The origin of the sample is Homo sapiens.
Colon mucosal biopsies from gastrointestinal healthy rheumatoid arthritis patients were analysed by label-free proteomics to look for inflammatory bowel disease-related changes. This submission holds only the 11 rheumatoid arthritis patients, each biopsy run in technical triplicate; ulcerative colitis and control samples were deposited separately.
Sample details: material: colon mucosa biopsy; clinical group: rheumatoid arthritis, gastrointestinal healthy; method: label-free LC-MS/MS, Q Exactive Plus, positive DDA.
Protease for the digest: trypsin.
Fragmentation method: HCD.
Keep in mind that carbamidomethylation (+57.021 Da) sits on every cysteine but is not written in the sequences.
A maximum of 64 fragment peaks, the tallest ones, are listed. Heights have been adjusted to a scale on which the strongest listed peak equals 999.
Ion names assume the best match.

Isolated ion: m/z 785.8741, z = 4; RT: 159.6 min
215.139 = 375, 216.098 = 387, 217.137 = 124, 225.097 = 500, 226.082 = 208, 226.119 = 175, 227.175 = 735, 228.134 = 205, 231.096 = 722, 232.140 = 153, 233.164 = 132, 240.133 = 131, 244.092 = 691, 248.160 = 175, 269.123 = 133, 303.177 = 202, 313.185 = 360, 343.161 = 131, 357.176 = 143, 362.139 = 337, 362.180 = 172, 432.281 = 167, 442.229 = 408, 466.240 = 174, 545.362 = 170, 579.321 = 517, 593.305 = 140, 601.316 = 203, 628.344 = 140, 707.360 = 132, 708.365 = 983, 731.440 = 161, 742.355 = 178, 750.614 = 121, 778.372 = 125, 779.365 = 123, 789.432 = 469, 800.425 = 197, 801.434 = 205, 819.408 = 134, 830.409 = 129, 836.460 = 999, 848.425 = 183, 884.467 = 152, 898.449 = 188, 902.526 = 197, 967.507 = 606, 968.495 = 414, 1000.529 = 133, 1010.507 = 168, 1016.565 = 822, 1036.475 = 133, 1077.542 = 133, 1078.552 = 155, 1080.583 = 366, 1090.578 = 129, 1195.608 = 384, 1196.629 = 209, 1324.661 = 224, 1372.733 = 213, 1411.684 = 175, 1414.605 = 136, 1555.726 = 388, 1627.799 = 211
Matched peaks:
  303.177 y2
  466.240 y3
  579.321 y4
  708.365 y5
  836.460 y6
  967.507 y7
  1080.583 y8
  1195.608 y9
  1324.661 y10
  1411.684 y11
  1555.726 y13
  778.372 y13^2+
  227.175 b2
  216.098 int AGS
  244.092 int Q(+0.98)GG
  362.139 int TEM
Candidate peptides:
#1 LLTEMVMSHSQ(+0.98)GGAAAGSSEDLMKELYQR	50%
#2 LLTEMVMSHSQGGAAAGSSEDLMKELYQR picked at isotope +1	35%
Species: Homo sapiens